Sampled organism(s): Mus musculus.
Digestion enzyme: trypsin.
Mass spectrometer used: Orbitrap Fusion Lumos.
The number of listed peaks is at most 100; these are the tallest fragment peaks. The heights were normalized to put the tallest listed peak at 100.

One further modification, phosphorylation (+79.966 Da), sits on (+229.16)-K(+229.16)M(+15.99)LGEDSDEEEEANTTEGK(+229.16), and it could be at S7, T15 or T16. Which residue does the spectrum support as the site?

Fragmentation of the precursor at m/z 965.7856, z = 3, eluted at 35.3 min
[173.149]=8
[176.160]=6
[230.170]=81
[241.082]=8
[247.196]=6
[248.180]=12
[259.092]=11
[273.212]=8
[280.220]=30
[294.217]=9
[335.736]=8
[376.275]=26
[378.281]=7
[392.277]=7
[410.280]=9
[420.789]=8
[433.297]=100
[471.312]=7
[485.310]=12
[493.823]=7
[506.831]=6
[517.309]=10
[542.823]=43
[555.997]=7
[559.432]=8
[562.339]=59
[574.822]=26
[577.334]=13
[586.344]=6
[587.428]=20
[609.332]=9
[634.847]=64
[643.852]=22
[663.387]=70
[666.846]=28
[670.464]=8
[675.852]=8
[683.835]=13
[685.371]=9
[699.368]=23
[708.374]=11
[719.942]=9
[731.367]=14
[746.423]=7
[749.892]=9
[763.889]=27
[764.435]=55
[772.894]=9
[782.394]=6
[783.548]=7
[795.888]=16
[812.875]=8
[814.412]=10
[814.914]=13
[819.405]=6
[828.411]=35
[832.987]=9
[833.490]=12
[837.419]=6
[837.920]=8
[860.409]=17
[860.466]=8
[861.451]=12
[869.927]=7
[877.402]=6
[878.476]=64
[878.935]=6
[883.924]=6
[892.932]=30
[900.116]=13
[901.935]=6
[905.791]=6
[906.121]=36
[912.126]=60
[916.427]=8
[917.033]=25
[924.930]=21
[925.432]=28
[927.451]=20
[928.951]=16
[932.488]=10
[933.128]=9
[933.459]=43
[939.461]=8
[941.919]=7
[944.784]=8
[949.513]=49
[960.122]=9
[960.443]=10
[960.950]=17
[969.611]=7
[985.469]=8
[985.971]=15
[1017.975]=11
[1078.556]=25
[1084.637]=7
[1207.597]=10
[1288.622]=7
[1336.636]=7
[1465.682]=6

The ions y5 at 764.435, y6 at 878.476 and y7 at 949.513 fit S7 and not T15. S7 fits y4 at 663.387, y5 at 764.435 and y6 at 878.476; the alternative, T16, fails to. S7 bears the modification, and the peptide is (+229.16)-K(+229.16)M(+15.99)LGEDS(+79.97)DEEEEANTTEGK(+229.16).

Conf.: very high
Explained peaks: 230.17 cleaved tag, 241.08 internal EE-18, 259.09 internal EE, 294.22 b1^2+, 376.28 y1, 433.30 y2, 517.31 b5^2+, 559.43 a1, 562.34 y3, 574.82 b6^2+, 587.43 b1, 609.33 b7-98^2+, 663.39 y4, 666.85 b8-98^2+, 670.46 b2-64, 731.37 b9-98^2+, 746.42 y5-18, 764.44 y5, 783.55 b3-64, 795.89 b10-98^2+, 860.41 b11-98^2+, 860.47 y6-18, 861.45 y6-17, 878.48 y6, 924.93 b12-98^2+, 925.43 b12-98^2+ iso1, 932.49 y7-17, 933.13 precursor-98^3+, 949.51 y7, 960.44 b13-98^2+, 960.95 b13-98^2+ iso1, 969.61 b5-64, 1078.56 y8, 1084.64 b6-64, 1207.60 y9, 1336.64 y10, 1465.68 y11